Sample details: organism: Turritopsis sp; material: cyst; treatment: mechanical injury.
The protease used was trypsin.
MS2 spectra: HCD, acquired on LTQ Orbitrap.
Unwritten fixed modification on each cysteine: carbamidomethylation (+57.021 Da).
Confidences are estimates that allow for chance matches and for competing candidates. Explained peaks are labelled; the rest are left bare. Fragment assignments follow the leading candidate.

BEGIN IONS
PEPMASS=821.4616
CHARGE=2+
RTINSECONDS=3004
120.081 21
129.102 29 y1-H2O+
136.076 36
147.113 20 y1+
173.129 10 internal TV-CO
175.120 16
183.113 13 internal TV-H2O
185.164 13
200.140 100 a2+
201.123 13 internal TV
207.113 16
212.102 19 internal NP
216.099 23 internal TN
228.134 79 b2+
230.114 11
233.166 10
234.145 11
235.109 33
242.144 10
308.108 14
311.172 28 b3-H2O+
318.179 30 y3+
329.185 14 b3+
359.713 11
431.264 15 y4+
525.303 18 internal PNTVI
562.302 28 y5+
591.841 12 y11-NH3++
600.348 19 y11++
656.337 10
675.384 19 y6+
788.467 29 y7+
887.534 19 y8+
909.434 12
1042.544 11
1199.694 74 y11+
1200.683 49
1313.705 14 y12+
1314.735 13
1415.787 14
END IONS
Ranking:
#1 NLTNPNTVIIMIGNK, 99%
Calculated mass: 1640.8920 Da | Matched intensity: 67% | Bond coverage: 10 of 14 | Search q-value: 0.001 | Residues the ladder does not order: N1-L2, P5-T7, G13-N14